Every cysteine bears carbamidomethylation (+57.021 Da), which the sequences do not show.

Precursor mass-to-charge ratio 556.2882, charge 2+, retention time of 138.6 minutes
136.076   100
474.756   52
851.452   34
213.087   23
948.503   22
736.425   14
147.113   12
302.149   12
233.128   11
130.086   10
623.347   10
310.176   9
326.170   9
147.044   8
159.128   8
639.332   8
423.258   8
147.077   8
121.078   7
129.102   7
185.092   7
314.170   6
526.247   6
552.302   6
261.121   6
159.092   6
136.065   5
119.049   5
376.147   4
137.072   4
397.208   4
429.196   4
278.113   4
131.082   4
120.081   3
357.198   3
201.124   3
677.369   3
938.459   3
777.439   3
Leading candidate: YPDLAELYK
Reliability: 0.99
Also possible: none
Molecular formula: C53H78N10O16; Calculated mass: 1110.5597 Da; Backbone bonds with an ion: 8 of 8; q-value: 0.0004; Residues whose order the peaks leave open: none
Marked peaks: 129.102 -> y1-H2O, 130.086 -> y1-NH3, 136.076 -> imm(Y), 147.113 -> y1, 185.092 -> internal PD-CO, 213.087 -> internal PD, 233.128 -> a2, 261.121 -> b2, 310.176 -> y2, 314.170 -> internal LAE, 326.170 -> internal PDL, 376.147 -> b3, 397.208 -> internal PDLA, 423.258 -> y3, 429.196 -> internal DLAE, 474.756 -> y8++, 526.247 -> internal PDLAE, 552.302 -> y4, 623.347 -> y5, 639.332 -> internal PDLAEL, 736.425 -> y6, 851.452 -> y7, 948.503 -> y8

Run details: The sample was sourced from Physcomitrium patens. Proteolytic enzyme: trypsin. Acquisition details: instrument Q Exactive, fragmentation HCD.